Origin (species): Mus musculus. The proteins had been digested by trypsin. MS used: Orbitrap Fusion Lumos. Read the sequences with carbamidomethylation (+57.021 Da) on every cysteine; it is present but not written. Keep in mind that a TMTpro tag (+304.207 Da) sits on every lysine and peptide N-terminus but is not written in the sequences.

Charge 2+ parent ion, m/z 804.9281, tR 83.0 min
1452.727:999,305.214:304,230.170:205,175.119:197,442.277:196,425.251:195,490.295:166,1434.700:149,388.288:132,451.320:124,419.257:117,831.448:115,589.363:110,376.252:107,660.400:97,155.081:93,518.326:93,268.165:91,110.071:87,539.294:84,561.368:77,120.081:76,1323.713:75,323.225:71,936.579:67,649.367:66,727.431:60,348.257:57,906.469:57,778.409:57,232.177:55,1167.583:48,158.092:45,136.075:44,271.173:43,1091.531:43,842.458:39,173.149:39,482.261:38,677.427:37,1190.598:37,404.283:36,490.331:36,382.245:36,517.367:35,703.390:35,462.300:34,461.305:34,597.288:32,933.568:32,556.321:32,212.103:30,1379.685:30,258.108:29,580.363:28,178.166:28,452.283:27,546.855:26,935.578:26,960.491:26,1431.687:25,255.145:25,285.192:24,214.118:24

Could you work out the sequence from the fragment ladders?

Charge 2+ and m/z 804.9281 put the neutral mass of the precursor at 1607.842 Da.

y ions in order from the C-terminus, measured from water plus a proton (19.018):
y1 175.119: +156.101 = R
y? 442.277: +267.158 = a gap, not read here
y? 556.321: +114.044 = N
y? 703.390: +147.069 = F
y? 831.448: +128.058 = Q
y? 960.491: +129.043 = E
y? 1091.531: +131.040 = M
y? 1190.598: +99.067 = V
Difference between MH+ and the last y ion: 418.25 = N with the terminal +304.21

b fragments, read from the N-terminus, starting with one proton (1.007):
b1 419.257: +418.250 = N with the terminal +304.21
b2 518.326: +99.069 = V
b3 649.367: +131.041 = M
b4 778.409: +129.042 = E
b5 906.469: +128.060 = Q
b7 1167.583: +261.114 = a gap, perhaps F + N

Partial sequence: NVMEQFN[267.158]R.

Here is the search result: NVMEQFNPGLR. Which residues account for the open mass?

267.158 = PGL (calculated 267.158)
Its calculated mass is 1607.841 Da, and the precursor gives 1607.842.

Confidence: almost certain
Fragment annotation: imm F (120.081), y1-17 (158.092), y1 (175.119), PGL internal (268.165), cleaved tag (305.214), b1 (419.257), y4-17 (425.251), y4 (442.277), a2 (490.331), b2 (518.326), y5-17 (539.294), y5 (556.321), b3 (649.367), y6 (703.390), b4 (778.409), y7 (831.448), b5 (906.469), y8 (960.491), y9 (1091.531), b7 (1167.583), y10 (1190.598)
Probable co-eluting peptide: ANVAKPGLVDDFEK/3 at m/z 805.81, with y1 (451.320), b2 (490.295), y2 (580.363), b3 (589.363), b4 (660.400), y3 (727.431), y4 (842.458), y9 (1323.713)